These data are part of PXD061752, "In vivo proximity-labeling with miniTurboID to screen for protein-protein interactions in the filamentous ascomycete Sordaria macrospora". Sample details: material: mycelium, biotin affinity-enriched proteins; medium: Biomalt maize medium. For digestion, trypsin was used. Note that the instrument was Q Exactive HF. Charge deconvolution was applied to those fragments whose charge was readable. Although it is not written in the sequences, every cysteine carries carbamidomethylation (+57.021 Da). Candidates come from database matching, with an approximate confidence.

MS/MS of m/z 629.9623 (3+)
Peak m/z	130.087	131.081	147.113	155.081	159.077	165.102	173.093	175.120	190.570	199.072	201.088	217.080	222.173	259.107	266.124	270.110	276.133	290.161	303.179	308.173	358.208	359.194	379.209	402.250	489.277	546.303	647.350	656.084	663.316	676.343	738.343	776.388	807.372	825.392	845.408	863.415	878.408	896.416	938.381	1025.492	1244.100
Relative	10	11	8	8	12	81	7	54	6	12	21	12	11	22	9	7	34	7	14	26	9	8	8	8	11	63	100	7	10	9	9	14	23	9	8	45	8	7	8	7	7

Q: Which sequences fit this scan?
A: AVHAGSSAGSAESETGSVQR (confidence 99%)

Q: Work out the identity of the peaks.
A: y1 at 175.120 | y2 at 303.179 | y3 at 402.250 | y4 at 489.277 | y5 at 546.303 | y6 at 647.350 | y7 at 776.388 | y8 at 863.415 | b3 at 308.173 | b4 at 379.209 | b9 at 738.343 | b10 at 825.392 | b11 at 896.416 | y8-H2O at 845.408 | b3-H2O at 290.161 | b8-H2O at 663.316 | b10-H2O at 807.372 | b11-H2O at 878.408 | SA-CO internal at 131.081 | SA internal at 159.077 | AE-CO internal at 173.093 | ES-H2O internal at 199.072 | AE internal at 201.088 | ES internal at 217.080 | HAG internal at 266.124

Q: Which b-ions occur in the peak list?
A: b3, b4, b9, b10 and b11.

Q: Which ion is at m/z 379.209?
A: Identity of m/z 379.209: b4 - the first 4 residues (AVHA), charge 1+.